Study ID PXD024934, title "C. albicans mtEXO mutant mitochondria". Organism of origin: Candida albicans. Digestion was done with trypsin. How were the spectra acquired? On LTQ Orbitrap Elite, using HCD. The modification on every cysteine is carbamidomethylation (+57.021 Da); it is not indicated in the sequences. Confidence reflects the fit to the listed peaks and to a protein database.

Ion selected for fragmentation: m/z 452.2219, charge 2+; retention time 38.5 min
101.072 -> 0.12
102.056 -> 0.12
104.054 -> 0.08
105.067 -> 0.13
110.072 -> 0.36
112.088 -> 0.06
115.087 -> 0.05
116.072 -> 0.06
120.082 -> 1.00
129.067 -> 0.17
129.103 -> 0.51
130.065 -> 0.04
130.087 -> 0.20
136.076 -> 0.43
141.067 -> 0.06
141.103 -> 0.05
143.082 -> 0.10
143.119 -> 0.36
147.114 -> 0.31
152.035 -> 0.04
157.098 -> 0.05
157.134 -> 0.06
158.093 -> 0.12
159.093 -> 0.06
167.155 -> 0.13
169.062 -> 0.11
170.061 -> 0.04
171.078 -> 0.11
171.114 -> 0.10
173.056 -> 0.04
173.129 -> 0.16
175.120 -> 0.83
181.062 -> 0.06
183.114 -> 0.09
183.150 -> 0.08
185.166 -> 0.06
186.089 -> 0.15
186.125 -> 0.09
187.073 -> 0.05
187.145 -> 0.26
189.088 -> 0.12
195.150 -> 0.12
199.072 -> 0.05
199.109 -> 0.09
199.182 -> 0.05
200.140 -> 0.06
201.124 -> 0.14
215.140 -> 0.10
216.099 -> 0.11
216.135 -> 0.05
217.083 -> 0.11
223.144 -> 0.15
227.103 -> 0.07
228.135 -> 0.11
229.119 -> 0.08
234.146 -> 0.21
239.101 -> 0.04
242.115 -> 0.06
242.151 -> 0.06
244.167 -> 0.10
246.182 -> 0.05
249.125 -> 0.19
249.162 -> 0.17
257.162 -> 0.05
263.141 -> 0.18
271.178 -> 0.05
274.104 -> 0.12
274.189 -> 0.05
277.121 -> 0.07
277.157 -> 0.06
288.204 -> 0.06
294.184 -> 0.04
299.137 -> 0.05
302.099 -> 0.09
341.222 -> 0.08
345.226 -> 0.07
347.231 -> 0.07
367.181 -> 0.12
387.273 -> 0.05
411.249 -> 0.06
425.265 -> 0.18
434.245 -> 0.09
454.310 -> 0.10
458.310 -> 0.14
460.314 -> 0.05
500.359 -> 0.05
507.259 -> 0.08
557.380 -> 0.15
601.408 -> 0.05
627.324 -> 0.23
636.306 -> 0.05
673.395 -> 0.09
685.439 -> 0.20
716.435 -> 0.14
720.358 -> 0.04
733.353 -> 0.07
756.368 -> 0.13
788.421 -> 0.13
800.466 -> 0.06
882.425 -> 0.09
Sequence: FESDHIR (fairly confident, 95%)
Modified residues: none
Molecular formula: C39H58N12O13
Calculated mass: 902.4246 Da
Precursor error: +5.1 ppm
Explained intensity: 27%
Bond coverage: 5 of 6
Protein: Uncharacterized protein (CAALFM_C306050CA, A0A1D8PKI6)
Neutral mass: 902.429 Da
Stretches of unproven order: S3-D4
Identified fragments: 175.120 is y1, 288.204 is y2, 425.265 is y3, 627.324 is y5, 756.368 is y6, 277.121 is b2, 158.093 is y1-NH3, 271.178 is y2-NH3, 249.125 is a2, 102.056 is imm. E, 110.072 is imm. H, 112.088 is imm. R-NH3, 120.082 is imm. F